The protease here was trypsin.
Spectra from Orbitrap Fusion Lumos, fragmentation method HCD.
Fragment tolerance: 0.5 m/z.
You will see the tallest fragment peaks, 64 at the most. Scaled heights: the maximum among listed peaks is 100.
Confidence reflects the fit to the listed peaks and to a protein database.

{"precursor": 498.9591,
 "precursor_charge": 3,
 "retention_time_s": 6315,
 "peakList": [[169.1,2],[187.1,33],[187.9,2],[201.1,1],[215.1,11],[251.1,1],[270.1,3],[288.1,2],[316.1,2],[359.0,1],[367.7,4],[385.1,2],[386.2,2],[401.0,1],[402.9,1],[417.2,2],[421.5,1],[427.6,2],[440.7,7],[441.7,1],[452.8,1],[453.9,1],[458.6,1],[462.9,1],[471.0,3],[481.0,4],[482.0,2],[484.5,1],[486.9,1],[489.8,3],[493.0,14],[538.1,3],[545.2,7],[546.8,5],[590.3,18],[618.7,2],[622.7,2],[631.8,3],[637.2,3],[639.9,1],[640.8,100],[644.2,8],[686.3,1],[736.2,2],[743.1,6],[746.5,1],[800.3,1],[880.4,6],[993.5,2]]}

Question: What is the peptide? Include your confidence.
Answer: TLTSIVHLERTPK
Chance of being right: 99%

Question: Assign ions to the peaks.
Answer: y7 = 880.4; y7²⁺ = 440.7; y9²⁺ +IV = 546.8; y10²⁺ +S = 590.3; y11²⁺ +T = 640.8; y11³⁺ = 427.6; b2 +TL = 215.1; y11-H2O²⁺ = 631.8; b7-H2O²⁺ = 367.7; a2 = 187.1; a3 = 288.1; prec-H2O³⁺ = 493.0

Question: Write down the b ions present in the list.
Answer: b2.